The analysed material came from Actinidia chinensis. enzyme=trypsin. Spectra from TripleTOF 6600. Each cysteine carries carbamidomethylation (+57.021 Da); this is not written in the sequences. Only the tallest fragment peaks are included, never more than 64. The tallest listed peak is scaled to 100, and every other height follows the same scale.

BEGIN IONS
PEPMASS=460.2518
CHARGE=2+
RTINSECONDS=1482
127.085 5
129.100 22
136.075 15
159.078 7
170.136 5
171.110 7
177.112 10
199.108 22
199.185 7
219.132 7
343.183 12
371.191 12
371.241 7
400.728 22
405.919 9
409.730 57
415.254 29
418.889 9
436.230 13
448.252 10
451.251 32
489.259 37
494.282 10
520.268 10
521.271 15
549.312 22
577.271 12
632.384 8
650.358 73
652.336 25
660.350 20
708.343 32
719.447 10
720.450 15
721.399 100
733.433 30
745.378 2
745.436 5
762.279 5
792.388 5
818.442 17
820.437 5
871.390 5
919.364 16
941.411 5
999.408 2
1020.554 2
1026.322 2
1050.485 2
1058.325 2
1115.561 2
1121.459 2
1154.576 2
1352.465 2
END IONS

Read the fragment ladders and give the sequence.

The precursor, m/z 460.2518 with charge state 2+, has neutral mass 918.489 Da.

y ladder from the C-terminus, baseline water + proton = 19.018:
y(n) 436.230: +417.212 = an unresolved gap
y(n) 549.312: +113.082 = L/I
y(n) 650.358: +101.046 = T
y(n) 721.399: +71.041 = A
y(n) 818.442: +97.043 = P
From the final y ion to the full peptide (MH+): 101.05 = T

Take a proton (1.007) as the start and read the b series from the N-terminus:
b2 199.108: +198.101 = possibly P + T (order not shown)
b4 371.191: +172.083 = possibly A + T (order not shown)
b(n) 745.378: +374.187 = an unresolved gap
The whole peptide (MH+ - H2O) lies 156.11 above the last b ion, matching R

Across the two ladders, b 745.378 to the complement of y 436.230: 261.10 = possibly F + N (order not shown)

Reading, N- to C-terminus: TPATL<gap 261.10>R (unresolved stretches are given as masses). Any L could be I.

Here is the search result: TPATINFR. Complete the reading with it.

The gap of 261.10 is NF, calculated 261.111.
Total: 918.492 Da calculated, 918.489 Da from the precursor.

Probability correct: 0.99
Matched peaks: y3 436.230 | y4 549.312 | y5 650.358 | y6 721.399 | y7 818.442 | y7++ 409.730 | b2 199.108 | b4 371.191 | b7 745.378 | y7-H2O++ 400.728 | a2 171.110 | prec-H2O++ 451.251